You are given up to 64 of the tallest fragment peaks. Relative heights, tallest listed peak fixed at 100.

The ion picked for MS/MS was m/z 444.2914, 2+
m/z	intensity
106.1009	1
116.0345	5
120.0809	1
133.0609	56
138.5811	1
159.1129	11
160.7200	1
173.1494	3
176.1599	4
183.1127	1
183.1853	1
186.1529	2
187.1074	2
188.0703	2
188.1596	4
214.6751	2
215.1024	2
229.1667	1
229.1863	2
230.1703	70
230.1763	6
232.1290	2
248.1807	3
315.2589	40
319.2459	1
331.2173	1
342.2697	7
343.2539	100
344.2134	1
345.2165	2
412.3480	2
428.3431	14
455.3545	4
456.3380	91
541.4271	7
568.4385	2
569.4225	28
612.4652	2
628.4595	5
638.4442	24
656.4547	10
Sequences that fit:
1. [TMT6plex]-ILLSVGG [95%]
Mods: a TMT 6/10/11-plex tag on the N-terminus | Chemical formula: C38[13C]4H75N8[15N]O11 | Theoretical neutral mass: 886.5691 Da | Precursor error: -0.9 ppm | Explained intensity: 88% | Bonds covered: 5 of 6 | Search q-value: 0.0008 | Precursor neutral mass: 886.568 Da | Order not shown by the fragments: none
Peak annotations:
mz,ion
133.06,y2
159.11,int SV-CO
187.11,int SV
230.17,cleaved tag
232.13,y3
315.26,a1
343.25,b1
428.34,a2
456.34,b2
541.43,a3
569.42,b3
628.46,a4
638.44,b4-H2O
656.45,b4

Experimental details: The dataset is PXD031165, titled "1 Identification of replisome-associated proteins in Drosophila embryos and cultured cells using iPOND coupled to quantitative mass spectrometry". Organism of origin: Drosophila melanogaster. Digested with trypsin. Fragmented using HCD.